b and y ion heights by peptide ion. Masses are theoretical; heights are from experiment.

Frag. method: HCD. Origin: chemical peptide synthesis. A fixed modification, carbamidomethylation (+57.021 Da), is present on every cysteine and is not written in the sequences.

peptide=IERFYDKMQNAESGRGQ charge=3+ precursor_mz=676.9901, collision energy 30
• 147.076 33 [y1]
• 243.134 7 [b2]
• 399.235 6 [b3]
• 417.220 16 [y4]
• 473.720 5 [y9(2+)]
• 476.748 10 [b7(2+)]
• 504.252 75 [y5]
• 542.268 27 [b8(2+)]
• 603.288 12 [y11(2+)]
• 606.298 37 [b9(2+)]
• 633.295 100 [y6]
• 663.319 13 [b10(2+)]
• 698.838 16 [b11(2+)]
• 704.332 81 [y7]
• 709.367 11 [b5]
• 763.359 7 [b12(2+)]
• 818.375 90 [y8]
• 824.394 65 [b6]
• 946.434 37 [y9]
• 952.489 31 [b7]
• 1077.474 12 [y10]
• 1083.529 17 [b8]

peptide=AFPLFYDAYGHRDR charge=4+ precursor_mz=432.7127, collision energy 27
• 175.119 14 [y1]
• 219.113 13 [b2]
• 268.468 3 [y6(3+)]
• 290.146 1 [y2]
• 292.157 3 [y4(2+)]
• 316.166 8 [b3]
• 320.667 19 [y5(2+)]
• 330.490 1 [y8(3+)]
• 384.844 1 [y9(3+)]
• 402.199 27 [y6(2+)]
• 429.250 7 [b4]
• 437.718 51 [y7(2+)]
• 495.231 57 [y8(2+)]
• 503.913 29 [y12(3+)]
• 576.318 6 [b5]
• 576.763 44 [y9(2+)]
• 641.798 9 [b11(2+)]
• 650.297 100 [y10(2+)]
• 706.839 41 [y11(2+)]

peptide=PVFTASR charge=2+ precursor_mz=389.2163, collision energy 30
• 175.119 8 [y1]
• 197.128 23 [b2]
• 262.151 1 [y2]
• 333.188 4 [y3]
• 344.197 1 [b3]
• 434.236 19 [y4]
• 581.304 100 [y5]
• 680.373 31 [y6]

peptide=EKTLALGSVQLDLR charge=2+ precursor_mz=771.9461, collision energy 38
• 175.119 19 [y1]
• 258.145 24 [b2]
• 288.203 100 [y2]
• 359.193 17 [b3]
• 403.230 5 [y3]
• 472.277 3 [b4]
• 516.314 3 [y4]
• 543.314 3 [b5]
• 628.348 1 [b12(2+)]
• 644.373 6 [y5]
• 656.398 1 [b6]
• 743.441 6 [y6]
• 830.473 10 [y7]
• 887.495 55 [y8]
• 899.520 1 [b9]
• 1000.579 40 [y9]
• 1071.616 41 [y10]
• 1184.700 18 [y11]
• 1285.747 20 [y12]

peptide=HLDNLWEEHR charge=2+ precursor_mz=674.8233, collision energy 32
• 175.119 27 [y1]
• 251.150 80 [b2]
• 312.178 38 [y2]
• 366.177 12 [b3]
• 441.220 13 [y3]
• 480.220 10 [b4]
• 492.238 1 [y7(2+)]
• 570.263 15 [y4]
• 593.304 12 [b5]
• 606.294 5 [y9(2+)]
• 756.342 33 [y5]
• 779.383 4 [b6]
• 869.426 13 [y6]
• 908.426 4 [b7]
• 983.469 35 [y7]
• 1037.469 6 [b8]
• 1098.496 100 [y8]
• 1174.528 2 [b9]
• 1211.580 44 [y9]

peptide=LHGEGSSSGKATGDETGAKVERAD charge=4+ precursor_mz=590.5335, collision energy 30
• 134.045 2 [y1]
• 181.095 1 [y3(2+)]
• 251.150 48 [b2]
• 308.172 3 [b3]
• 359.198 3 [y6(2+)]
• 361.183 1 [y3]
• 394.717 1 [y7(2+)]
• 423.227 4 [y8(2+)]
• 437.214 1 [b4]
• 470.728 1 [b10(2+)]
• 473.751 18 [y9(2+)]
• 490.226 6 [y4]
• 494.236 1 [b5]
• 506.246 3 [b11(2+)]
• 516.594 2 [y15(3+)]
• 535.601 3 [y16(3+)]
• 538.273 8 [y10(2+)]
• 556.770 1 [b12(2+)]
• 564.611 2 [y17(3+)]
• 581.268 2 [b6]
• 585.281 1 [b13(2+)]
• 589.294 14 [y5]
• 593.622 3 [y18(3+)]
• 595.786 1 [y11(2+)]
• 622.633 1 [y19(3+)]
• 623.969 1 [b20(3+)]
• 624.297 8 [y12(2+)]
• 641.640 7 [y20(3+)]
• 642.794 3 [b14(2+)]
• 668.300 1 [b7]
• 674.821 14 [y13(2+)]
• 684.654 4 [y21(3+)]
• 703.661 100 [y22(3+)]
• 707.316 4 [b15(2+)]
• 710.339 25 [y14(2+)]
• 717.389 5 [y6]
• 749.348 7 [y23(3+)]
• 755.332 1 [b8]
• 757.840 1 [b16(2+)]
• 774.387 2 [y15(2+)]
• 786.350 1 [b17(2+)]
• 788.426 1 [y7]
• 802.897 2 [y16(2+)]
• 812.353 3 [b9]
• 821.869 1 [b18(2+)]
• 845.448 3 [y8]
• 846.413 3 [y17(2+)]
• 889.929 2 [y18(2+)]
• 940.448 1 [b10]
• 946.495 1 [y9]
• 961.956 2 [y20(2+)]

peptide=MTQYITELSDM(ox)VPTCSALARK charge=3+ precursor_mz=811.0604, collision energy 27
• 147.113 5 [y1]
• 233.095 12 [b2]
• 303.214 4 [y2]
• 361.154 22 [b3]
• 374.251 7 [y3]
• 487.335 4 [y4]
• 502.271 26 [y9(2+)]
• 524.217 23 [b4]
• 625.323 4 [y11(2+)]
• 637.301 8 [b5]
• 645.404 6 [y6]
• 682.837 6 [y12(2+)]
• 726.353 18 [y13(2+)]
• 738.349 4 [b6]
• 782.895 26 [y14(2+)]
• 847.416 16 [y15(2+)]
• 897.940 75 [y16(2+)]
• 906.483 6 [y8]
• 954.482 44 [y17(2+)]
• 1003.535 100 [y9]
• 1036.014 43 [y18(2+)]
• 1100.043 17 [y19(2+)]
• 1102.604 10 [y10]
• 1150.567 11 [y20(2+)]
• 1249.639 5 [y11]
• 1364.666 4 [y12]
• 1451.698 7 [y13]
• 1564.782 3 [y14]

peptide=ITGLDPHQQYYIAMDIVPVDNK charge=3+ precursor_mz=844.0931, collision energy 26
• 147.113 9 [y1]
• 215.139 7 [b2]
• 261.156 8 [y2]
• 376.183 11 [y3]
• 500.271 6 [b5]
• 572.304 100 [y5]
• 577.285 12 [b10(2+)]
• 658.817 24 [b11(2+)]
• 671.372 42 [y6]
• 715.359 11 [b12(2+)]
• 750.878 26 [b13(2+)]
• 784.456 10 [y7]
• 834.919 44 [y14(2+)]
• 873.911 30 [b15(2+)]
• 899.483 48 [y8]
• 930.453 10 [b16(2+)]
• 967.477 7 [y16(2+)]
• 990.500 10 [b9]
• 1016.004 20 [y17(2+)]
• 1030.524 29 [y9]
• 1101.561 41 [y10]
• 1153.564 8 [b10]
• 1158.570 26 [y20(2+)]
• 1316.627 30 [b11]

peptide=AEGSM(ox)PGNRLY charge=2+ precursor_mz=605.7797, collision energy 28
• 182.081 4 [y1]
• 201.087 13 [b2]
• 258.108 5 [b3]
• 295.165 2 [y2]
• 345.140 4 [b4]
• 360.195 3 [y6(2+)]
• 433.713 8 [y7(2+)]
• 451.266 3 [y3]
• 458.701 3 [b9(2+)]
• 477.229 1 [y8(2+)]
• 492.176 8 [b5]
• 505.740 4 [y9(2+)]
• 515.243 4 [b10(2+)]
• 570.261 2 [y10(2+)]
• 622.331 5 [y5]
• 646.250 1 [b7]
• 719.383 100 [y6]
• 866.419 8 [y7]
• 916.394 2 [b9]
• 953.451 3 [y8]
• 1010.472 14 [y9]
• 1029.478 1 [b10]
• 1139.515 1 [y10]

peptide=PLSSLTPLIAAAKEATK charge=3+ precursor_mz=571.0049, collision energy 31
• 147.113 9 [y1]
• 211.144 55 [b2]
• 248.160 5 [y2]
• 298.176 15 [b3]
• 319.198 8 [y3]
• 324.190 3 [y6(2+)]
• 359.708 7 [y7(2+)]
• 385.208 5 [b4]
• 395.227 16 [y8(2+)]
• 448.240 12 [y4]
• 451.769 14 [y9(2+)]
• 498.292 9 [b5]
• 508.311 2 [y10(2+)]
• 556.837 81 [y11(2+)]
• 576.335 16 [y5]
• 599.340 38 [b6]
• 607.361 31 [y12(2+)]
• 647.372 32 [y6]
• 663.903 9 [y13(2+)]
• 696.393 6 [b7]
• 707.419 11 [y14(2+)]
• 718.409 52 [y7]
• 750.935 63 [y15(2+)]
• 789.446 100 [y8]
• 807.477 16 [y16(2+)]
• 809.477 36 [b8]
• 902.531 42 [y9]
• 922.561 5 [b9]
• 1015.615 10 [y10]
• 1112.667 83 [y11]
• 1213.715 9 [y12]